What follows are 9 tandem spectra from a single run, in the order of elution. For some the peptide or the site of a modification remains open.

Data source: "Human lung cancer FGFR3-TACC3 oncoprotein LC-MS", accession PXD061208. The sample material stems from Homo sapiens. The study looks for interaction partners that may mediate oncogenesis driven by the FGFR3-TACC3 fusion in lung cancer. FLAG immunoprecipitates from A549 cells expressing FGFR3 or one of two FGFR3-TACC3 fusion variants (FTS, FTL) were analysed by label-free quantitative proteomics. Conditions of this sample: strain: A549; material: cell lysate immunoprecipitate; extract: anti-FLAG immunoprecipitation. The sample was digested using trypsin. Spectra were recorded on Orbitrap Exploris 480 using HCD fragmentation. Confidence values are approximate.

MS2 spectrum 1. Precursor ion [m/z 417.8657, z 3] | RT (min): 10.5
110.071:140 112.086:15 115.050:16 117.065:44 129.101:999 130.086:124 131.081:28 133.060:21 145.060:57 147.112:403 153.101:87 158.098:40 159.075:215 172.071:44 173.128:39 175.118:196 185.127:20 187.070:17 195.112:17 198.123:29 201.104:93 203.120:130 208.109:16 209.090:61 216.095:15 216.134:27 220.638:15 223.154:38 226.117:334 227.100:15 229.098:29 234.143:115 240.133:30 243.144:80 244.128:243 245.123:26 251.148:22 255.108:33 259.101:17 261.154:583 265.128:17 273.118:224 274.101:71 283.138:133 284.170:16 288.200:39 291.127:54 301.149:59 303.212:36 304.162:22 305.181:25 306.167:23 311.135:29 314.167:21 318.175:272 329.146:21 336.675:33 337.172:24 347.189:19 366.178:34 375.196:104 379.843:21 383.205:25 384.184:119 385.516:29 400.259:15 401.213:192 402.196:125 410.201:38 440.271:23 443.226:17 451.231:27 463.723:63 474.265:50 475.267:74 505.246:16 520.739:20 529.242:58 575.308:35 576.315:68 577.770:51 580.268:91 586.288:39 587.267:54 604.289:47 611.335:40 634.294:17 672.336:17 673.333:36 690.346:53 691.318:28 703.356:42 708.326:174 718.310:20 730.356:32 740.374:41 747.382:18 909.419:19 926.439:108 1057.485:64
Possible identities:
#1 PPMGEEGNHKR | strong
Mass error: -5.9 ppm; Backbone bonds with an ion: 8 of 10; Organism: Homo sapiens
Annotated peaks:
y1: 175.118
y2: 303.212
y3: 440.271
y3²⁺: 220.638
y5: 611.335
y5²⁺: 306.167
y6: 740.374
y8: 926.439
y8²⁺: 463.723
y9: 1057.485
y9²⁺: 529.242
y10²⁺: 577.770
y10³⁺: 385.516
b2: 195.112
y8-NH3: 909.419
immonium H: 110.071
immonium R-NH3: 112.086

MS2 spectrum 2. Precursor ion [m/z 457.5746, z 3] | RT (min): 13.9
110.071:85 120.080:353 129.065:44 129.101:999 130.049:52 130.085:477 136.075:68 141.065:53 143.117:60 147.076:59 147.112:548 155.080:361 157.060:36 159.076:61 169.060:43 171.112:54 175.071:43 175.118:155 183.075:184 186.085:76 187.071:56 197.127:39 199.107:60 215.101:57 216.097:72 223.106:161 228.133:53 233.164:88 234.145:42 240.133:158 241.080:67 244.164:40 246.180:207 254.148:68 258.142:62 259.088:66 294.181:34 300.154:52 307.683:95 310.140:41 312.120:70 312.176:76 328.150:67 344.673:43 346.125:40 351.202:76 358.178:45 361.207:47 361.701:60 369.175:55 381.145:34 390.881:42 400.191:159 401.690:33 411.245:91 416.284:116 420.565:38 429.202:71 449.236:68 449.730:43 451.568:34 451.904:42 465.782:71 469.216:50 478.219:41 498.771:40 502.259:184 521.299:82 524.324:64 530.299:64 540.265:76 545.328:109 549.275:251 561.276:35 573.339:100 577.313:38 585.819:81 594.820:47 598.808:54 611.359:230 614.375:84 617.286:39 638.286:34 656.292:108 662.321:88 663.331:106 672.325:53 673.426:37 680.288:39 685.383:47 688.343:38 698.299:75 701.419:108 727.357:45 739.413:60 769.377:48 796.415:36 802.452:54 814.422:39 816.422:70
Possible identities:
#1 (pyro)-EAEEKEKEGIVK | moderate
Annotated peaks:
y1: 147.112
y2: 246.180
y4: 416.284
y5: 545.328
y6: 673.426
y7: 802.452
y8²⁺: 465.782
y9²⁺: 530.299
y10²⁺: 594.820
y11³⁺: 420.565
b2: 183.075
b3: 312.120
b6: 698.299
b8²⁺: 478.219
y1-H2O: 129.101
y1-NH3: 130.085
y9-H2O²⁺: 521.299
y10-H2O²⁺: 585.819
b6-H2O: 680.288
b8-H2O²⁺: 469.216
a2: 155.080
precursor-H2O³⁺: 451.568
precursor-NH3³⁺: 451.904
internal EGI: 300.154

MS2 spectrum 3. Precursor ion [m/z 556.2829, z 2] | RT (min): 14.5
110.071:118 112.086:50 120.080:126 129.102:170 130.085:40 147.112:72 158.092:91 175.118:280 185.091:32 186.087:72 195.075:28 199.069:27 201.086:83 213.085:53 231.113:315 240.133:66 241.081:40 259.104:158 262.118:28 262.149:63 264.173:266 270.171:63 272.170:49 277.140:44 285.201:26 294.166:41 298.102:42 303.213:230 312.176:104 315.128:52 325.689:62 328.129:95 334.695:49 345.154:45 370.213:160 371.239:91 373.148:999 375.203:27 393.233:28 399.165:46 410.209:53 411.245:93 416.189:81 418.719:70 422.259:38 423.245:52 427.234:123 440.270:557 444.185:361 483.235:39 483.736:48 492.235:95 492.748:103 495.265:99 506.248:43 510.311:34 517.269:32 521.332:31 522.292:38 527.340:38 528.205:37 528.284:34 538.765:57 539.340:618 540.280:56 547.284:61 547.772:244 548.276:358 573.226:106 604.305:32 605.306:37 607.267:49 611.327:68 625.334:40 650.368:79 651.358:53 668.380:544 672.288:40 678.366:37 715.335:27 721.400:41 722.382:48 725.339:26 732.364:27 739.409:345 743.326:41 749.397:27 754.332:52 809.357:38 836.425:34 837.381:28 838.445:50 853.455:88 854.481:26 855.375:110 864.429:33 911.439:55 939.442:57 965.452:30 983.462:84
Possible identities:
#1 (pyro)-EFNAEVHRK | moderate
Annotated peaks:
y1: 147.112
y2: 303.213
y3: 440.270
y4: 539.340
y4²⁺: 270.171
y5: 668.380
y5²⁺: 334.695
y6: 739.409
y6²⁺: 370.213
y7: 853.455
y7²⁺: 427.234
b2: 259.104
b3: 373.148
b4: 444.185
b5: 573.226
b6: 672.288
b7: 809.357
b8: 965.452
b8²⁺: 483.235
y1-H2O: 129.102
y1-NH3: 130.085
y2-H2O: 285.201
y3-H2O: 422.259
y3-NH3: 423.245
y5-H2O: 650.368
y5-NH3: 651.358
y5-H2O²⁺: 325.689
y6-H2O: 721.400
y6-NH3: 722.382
y7-NH3: 836.425
y7-NH3²⁺: 418.719
a2: 231.113
a3: 345.154
a4: 416.189
precursor-H2O²⁺: 547.284
precursor-NH3²⁺: 547.772
internal NA-CO: 158.092
internal NA: 186.087
internal AE: 201.086
internal FN: 262.118
internal HR: 294.166
internal NAE: 315.128
internal VHR: 393.233
immonium H: 110.071
immonium R-NH3: 112.086
immonium F: 120.080

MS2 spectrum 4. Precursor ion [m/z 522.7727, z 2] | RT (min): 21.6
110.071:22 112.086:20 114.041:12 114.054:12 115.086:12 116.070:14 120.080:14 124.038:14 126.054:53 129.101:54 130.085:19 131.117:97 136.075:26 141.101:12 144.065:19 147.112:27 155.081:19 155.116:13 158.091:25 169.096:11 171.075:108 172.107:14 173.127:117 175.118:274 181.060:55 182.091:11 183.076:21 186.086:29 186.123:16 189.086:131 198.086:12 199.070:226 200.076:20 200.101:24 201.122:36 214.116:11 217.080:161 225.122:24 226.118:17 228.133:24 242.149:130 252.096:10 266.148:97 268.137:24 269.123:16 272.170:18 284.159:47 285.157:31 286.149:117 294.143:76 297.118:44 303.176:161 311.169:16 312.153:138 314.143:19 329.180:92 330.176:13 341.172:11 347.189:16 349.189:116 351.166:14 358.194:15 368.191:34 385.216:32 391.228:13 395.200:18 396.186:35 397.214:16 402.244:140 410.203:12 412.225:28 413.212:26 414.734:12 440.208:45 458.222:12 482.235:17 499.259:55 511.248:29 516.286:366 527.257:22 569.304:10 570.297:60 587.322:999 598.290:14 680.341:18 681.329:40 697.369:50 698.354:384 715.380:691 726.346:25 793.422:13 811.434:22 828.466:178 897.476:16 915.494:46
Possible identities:
#1 ESLQANVQR | very strong
Mass error: -4.9 ppm; Backbone bonds with an ion: 8 of 8; Organism: Homo sapiens
Annotated peaks:
y1: 175.118
y2: 303.176
y3: 402.244
y4: 516.286
y5: 587.322
y6: 715.380
y6²⁺: 358.194
y7: 828.466
y7²⁺: 414.734
y8: 915.494
b2: 217.080
b4: 458.222
y1-NH3: 158.091
y2-NH3: 286.149
y3-NH3: 385.216
y4-NH3: 499.259
y5-NH3: 570.297
y6-NH3: 698.354
y7-NH3: 811.434
y8-H2O: 897.476
b2-H2O: 199.070
b3-H2O: 312.153
b4-H2O: 440.208
b5-H2O: 511.248
a2: 189.086
internal QA-CO: 172.107
internal SL-CO: 173.127
internal AN: 186.086
internal NV-CO: 186.123
internal QA: 200.101
internal SL: 201.122
internal NV: 214.116
internal VQ: 228.133
internal LQ: 242.149
internal SLQ-H2O: 311.169
internal QAN: 314.143
internal SLQ: 329.180
internal QANV: 413.212
immonium R-NH3: 112.086

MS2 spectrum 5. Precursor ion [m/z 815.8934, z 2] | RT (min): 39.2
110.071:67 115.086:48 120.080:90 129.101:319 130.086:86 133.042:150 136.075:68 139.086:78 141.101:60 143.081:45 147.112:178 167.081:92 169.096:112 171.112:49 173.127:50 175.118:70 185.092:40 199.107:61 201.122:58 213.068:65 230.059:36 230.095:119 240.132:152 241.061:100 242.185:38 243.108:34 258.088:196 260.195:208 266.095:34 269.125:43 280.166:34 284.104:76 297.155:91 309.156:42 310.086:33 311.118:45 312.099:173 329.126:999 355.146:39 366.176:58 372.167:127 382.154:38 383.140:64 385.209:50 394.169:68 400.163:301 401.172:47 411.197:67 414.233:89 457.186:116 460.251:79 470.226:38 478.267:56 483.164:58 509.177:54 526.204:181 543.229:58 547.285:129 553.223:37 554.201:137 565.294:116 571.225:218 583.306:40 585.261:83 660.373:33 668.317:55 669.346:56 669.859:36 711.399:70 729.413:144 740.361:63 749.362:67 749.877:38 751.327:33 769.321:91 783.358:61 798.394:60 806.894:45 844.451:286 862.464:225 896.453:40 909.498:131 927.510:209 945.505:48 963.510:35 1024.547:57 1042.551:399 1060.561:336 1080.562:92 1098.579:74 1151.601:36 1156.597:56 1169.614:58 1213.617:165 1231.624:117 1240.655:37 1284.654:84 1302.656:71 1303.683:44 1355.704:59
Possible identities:
#1 C(cam)PAAGNPTPSISW(diox)LK | strong
Mass error: -6.0 ppm; Backbone bonds with an ion: 11 of 14; Organism: Homo sapiens
Annotated peaks:
y1: 147.112
y2: 260.195
y3: 478.267
y4: 565.294
y7: 862.464
y8: 963.510
y9: 1060.561
y11: 1231.624
y12: 1302.656
b2: 258.088
b3: 329.126
b4: 400.163
b5: 457.186
b6: 571.225
b8: 769.321
y1-H2O: 129.101
y1-NH3: 130.086
y2-H2O: 242.185
y3-H2O: 460.251
y4-H2O: 547.285
y5-H2O: 660.373
y7-H2O: 844.451
y8-H2O: 945.505
y9-H2O: 1042.551
y10-H2O: 1156.597
y11-H2O: 1213.617
y12-H2O: 1284.654
b3-H2O: 311.118
b4-H2O: 382.154
b6-NH3: 554.201
a1: 133.042
a2: 230.095
a4: 372.167
a6: 543.229
precursor-H2O²⁺: 806.894
internal AA-CO: 115.086
internal PA-CO: 141.101
internal AA: 143.081
internal PS-H2O: 167.081
internal PA: 169.096
internal PT-CO: 171.112
internal SI-CO: 173.127
internal PS: 185.092
internal PT: 199.107
internal SI: 201.122
internal PAA: 240.132
internal AGN: 243.108
internal GNP: 269.125
internal PAAG: 297.155
internal PAAGN: 411.197
internal PTPSIS: 583.306

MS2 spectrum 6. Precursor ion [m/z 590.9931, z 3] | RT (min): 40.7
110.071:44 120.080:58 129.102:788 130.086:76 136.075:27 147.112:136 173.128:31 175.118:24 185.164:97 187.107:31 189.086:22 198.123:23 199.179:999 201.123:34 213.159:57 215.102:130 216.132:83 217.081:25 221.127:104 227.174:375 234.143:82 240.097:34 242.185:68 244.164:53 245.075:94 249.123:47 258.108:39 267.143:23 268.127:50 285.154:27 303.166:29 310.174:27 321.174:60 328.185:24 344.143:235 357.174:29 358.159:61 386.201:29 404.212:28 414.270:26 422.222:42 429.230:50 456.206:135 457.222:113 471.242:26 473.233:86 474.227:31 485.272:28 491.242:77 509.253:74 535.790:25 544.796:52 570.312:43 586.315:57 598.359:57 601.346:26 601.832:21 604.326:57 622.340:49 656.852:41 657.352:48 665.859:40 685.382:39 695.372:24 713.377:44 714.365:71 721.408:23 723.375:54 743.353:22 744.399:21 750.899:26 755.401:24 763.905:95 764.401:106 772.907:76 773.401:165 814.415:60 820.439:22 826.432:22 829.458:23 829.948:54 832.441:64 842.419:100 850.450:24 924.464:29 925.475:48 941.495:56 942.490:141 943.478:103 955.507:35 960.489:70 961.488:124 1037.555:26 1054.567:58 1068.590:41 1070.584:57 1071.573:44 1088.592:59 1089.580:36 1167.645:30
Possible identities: unknown

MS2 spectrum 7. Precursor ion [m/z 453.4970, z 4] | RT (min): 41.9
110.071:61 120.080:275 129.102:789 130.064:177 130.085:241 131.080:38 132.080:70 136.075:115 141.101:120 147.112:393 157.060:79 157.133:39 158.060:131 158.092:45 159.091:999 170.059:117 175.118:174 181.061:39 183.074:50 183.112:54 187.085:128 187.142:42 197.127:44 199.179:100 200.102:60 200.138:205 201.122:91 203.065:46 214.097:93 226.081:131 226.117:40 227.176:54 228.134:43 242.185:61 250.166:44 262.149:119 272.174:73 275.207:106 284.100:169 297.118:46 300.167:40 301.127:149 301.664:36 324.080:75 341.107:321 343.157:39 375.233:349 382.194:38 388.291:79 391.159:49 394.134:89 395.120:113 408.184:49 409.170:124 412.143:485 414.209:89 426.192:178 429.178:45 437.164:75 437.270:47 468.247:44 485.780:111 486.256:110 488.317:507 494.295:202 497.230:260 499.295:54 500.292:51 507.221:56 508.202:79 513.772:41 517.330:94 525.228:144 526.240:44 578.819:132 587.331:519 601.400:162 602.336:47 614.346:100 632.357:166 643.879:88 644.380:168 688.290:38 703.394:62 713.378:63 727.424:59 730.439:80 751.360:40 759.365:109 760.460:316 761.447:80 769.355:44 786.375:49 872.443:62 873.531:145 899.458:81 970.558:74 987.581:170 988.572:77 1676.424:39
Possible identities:
#1 AQN(-nh3)DLIWNIKDELKK | moderate
Annotated peaks:
y1: 147.112
y2: 275.207
y3: 388.291
y4: 517.330
y5: 632.357
y6: 760.460
y7: 873.531
y7²⁺: 437.270
y8: 987.581
y8²⁺: 494.295
y9²⁺: 587.331
y10²⁺: 643.879
b2: 200.102
b3: 297.118
b4: 412.143
b5: 525.228
y1-H2O: 129.102
y1-NH3: 130.085
y4-H2O²⁺: 250.166
y5-H2O: 614.346
y8-NH3: 970.558
y8-NH3²⁺: 485.780
y9-NH3²⁺: 578.819
b2-NH3: 183.074
b4-H2O: 394.134
b4-NH3: 395.120
b5-H2O: 507.221
b5-NH3: 508.202
a5: 497.230
internal QN(-nh3)D: 341.107
internal IWN: 414.209
internal IKDE: 486.256
immonium W: 159.091

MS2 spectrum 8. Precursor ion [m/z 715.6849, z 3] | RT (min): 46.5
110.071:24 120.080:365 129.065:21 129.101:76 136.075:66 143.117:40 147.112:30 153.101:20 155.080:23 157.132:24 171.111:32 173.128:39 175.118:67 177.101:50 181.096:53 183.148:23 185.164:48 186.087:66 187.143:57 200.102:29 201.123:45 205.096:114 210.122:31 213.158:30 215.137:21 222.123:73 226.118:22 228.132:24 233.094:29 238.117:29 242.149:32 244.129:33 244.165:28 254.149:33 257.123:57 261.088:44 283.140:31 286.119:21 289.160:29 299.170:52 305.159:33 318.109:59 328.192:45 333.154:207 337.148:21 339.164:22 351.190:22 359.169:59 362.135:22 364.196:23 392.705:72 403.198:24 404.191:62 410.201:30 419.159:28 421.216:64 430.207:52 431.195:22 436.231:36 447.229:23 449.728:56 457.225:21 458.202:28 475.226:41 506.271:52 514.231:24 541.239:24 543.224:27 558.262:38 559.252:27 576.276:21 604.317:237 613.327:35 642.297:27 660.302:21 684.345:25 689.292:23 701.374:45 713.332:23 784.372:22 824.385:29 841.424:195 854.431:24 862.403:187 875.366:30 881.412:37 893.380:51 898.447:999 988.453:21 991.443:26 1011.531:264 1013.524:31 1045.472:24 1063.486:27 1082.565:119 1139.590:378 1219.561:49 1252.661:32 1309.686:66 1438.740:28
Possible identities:
#1 FGQAATMEGIGAIGGT(-h2o)PPAFNR | strong
Mass error: -6.7 ppm; Backbone bonds with an ion: 19 of 21; Organism: Homo sapiens
Annotated peaks:
y1: 175.118
y2: 289.160
y3: 436.231
y5: 604.317
y6: 701.374
y6²⁺: 351.190
y7²⁺: 392.705
y8: 841.424
y8²⁺: 421.216
y9: 898.447
y9²⁺: 449.728
y10: 1011.531
y10²⁺: 506.271
y11: 1082.565
y12: 1139.590
y13: 1252.661
y14: 1309.686
y15: 1438.740
b2: 205.096
b3: 333.154
b4: 404.191
b5: 475.226
b6: 576.276
b9: 893.380
b11: 1063.486
y6-NH3: 684.345
y9-NH3: 881.412
b5-NH3: 458.202
b6-H2O: 558.262
b6-NH3: 559.252
b9-H2O: 875.366
b10-H2O: 988.453
b11-H2O: 1045.472
a2: 177.101
a3: 305.159
a5: 447.229
internal GA: 129.065
internal GI-CO: 143.117
internal T(-h2o)P-CO: 153.101
internal GI: 171.111
internal T(-h2o)P: 181.096
internal GQ: 186.087
internal QA: 200.102
internal AAT-H2O: 226.118
internal GIG: 228.132
internal TM: 233.094
internal GT(-h2o)P: 238.117
internal IGA: 242.149
internal AAT: 244.129
internal GQA: 257.123
internal ME: 261.088
internal GIGA: 299.170
internal MEG: 318.109
internal TME: 362.135
internal TMEG: 419.159
internal PAFN: 430.207
internal MEGI: 431.195
immonium F: 120.080

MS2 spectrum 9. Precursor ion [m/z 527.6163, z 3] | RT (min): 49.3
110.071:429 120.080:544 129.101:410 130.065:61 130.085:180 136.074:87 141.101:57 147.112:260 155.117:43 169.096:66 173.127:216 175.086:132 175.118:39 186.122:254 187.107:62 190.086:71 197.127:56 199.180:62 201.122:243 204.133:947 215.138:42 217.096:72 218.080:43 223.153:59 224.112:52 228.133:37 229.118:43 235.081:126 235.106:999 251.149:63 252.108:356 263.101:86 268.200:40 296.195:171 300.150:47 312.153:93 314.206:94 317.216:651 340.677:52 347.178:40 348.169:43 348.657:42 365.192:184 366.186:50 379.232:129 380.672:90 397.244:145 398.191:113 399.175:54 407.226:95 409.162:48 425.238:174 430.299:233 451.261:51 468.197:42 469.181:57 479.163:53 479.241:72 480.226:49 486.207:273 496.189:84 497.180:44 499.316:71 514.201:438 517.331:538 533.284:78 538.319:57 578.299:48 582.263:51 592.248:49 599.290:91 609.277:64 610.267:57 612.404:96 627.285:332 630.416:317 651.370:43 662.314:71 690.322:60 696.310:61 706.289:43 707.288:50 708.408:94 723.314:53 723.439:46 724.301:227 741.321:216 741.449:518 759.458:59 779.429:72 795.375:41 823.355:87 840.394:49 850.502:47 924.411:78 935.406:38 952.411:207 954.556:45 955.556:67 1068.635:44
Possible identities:
#1 DFNHINVE(-h2o)LSLLGK | strong
Mass error: -5.5 ppm; Backbone bonds with an ion: 11 of 13; Organism: Homo sapiens
Annotated peaks:
y1: 147.112
y2: 204.133
y3: 317.216
y4: 430.299
y5: 517.331
y6: 630.416
y7: 741.449
y9: 954.556
b2: 263.101
b4: 514.201
b5: 627.285
b6: 741.321
b7: 840.394
y1-H2O: 129.101
y1-NH3: 130.085
y2-H2O: 186.122
y2-NH3: 187.107
y5-H2O: 499.316
y6-H2O: 612.404
y7-H2O: 723.439
b4-H2O: 496.189
b4-NH3: 497.180
b5-H2O: 609.277
b6-H2O: 723.314
b6-NH3: 724.301
a2: 235.106
a4: 486.207
a5: 599.290
internal LS-CO: 173.127
internal LS: 201.122
internal HI-CO: 223.153
internal NH-CO: 224.112
internal IN: 228.133
internal HI: 251.149
internal NH: 252.108
internal LSL-H2O: 296.195
internal E(-h2o)LS: 312.153
internal LSL: 314.206
internal NHI: 365.192
internal FNH: 399.175
internal E(-h2o)LSL: 425.238
immonium H: 110.071
immonium F: 120.080